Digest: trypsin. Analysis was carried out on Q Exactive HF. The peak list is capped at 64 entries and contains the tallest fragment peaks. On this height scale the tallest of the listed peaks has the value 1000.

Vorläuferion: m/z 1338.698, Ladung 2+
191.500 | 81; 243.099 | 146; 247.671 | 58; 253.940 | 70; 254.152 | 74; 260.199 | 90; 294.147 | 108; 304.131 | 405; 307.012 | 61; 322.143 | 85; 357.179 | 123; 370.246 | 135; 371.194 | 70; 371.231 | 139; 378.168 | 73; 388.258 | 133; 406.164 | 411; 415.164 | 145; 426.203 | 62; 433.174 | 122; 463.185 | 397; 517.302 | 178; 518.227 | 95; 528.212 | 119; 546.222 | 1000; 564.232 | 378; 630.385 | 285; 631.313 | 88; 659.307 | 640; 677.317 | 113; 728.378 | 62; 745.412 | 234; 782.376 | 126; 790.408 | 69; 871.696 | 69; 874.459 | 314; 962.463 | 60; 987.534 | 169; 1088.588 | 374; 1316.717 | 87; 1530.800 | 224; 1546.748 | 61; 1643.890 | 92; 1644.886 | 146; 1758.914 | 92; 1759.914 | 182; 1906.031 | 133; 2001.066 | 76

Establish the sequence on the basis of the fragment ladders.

Neutral precursor mass: 2675.381 Da, from m/z 1338.698 at charge 2+.

From the C-terminus, the y series, with water plus one proton (19.018) as its origin:
y2 260.199: +241.181 = a gap that may be K + L/I (this step gives no order)
y3 388.258: +128.059 = Q
y4 517.302: +129.044 = E
y5 630.385: +113.083 = L/I
y6 745.412: +115.027 = D
y7 874.459: +129.047 = E
y8 987.534: +113.075 = L/I
y9 1088.588: +101.054 = T
y? 1530.800: +442.212 = an unread stretch
y? 1643.890: +113.090 = L/I
y? 1758.914: +115.024 = D
Spacing between the final y ion and MH+: 917.47 = an unread stretch

b ions read from the N-terminal end; the starting point is a proton (1.007):
b2 243.099: +242.092 = a gap that may be N + Q (this step gives no order)
b3 406.164: +163.065 = Y
b4 463.185: +57.021 = G
b5 564.232: +101.047 = T
b6 677.317: +113.085 = L/I
b7 790.408: +113.091 = L/I

From b 790.408, y 1758.914 and the neutral mass: 128.07 = Q

Partial sequence: [gap 242.092]YGTLLQDL[gap 442.212]TLEDLEQ[gap 241.181]. Any L could be I.

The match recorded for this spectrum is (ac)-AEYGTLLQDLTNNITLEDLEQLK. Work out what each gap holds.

242.092: (ac)-AE, 242.090 by calculation
442.212: TNNI, 442.218 by calculation
241.181: LK, 241.179 by calculation
Total: 2675.354 Da calculated, 2675.381 Da from the precursor.

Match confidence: almost certain
Assignments: b2 at 243.099, y2 at 260.199, YGT-H2O internal at 304.131, YGT internal at 322.143, LQD internal at 357.179, y3-H2O at 370.246, LEQ internal at 371.194, y3-NH3 at 371.231, a3 at 378.168, y3 at 388.258, b3 at 406.164, b4 at 463.185, y4 at 517.302, b5-H2O at 546.222, b5 at 564.232, y5 at 630.385, b6-H2O at 659.307, b6 at 677.317, y6-NH3 at 728.378, y6 at 745.412, b7 at 790.408, y7 at 874.459, y8 at 987.534, y9 at 1088.588, y13 at 1530.800, y14 at 1643.890, y14 M+1 at 1644.886, y15 at 1758.914, y15 M+1 at 1759.914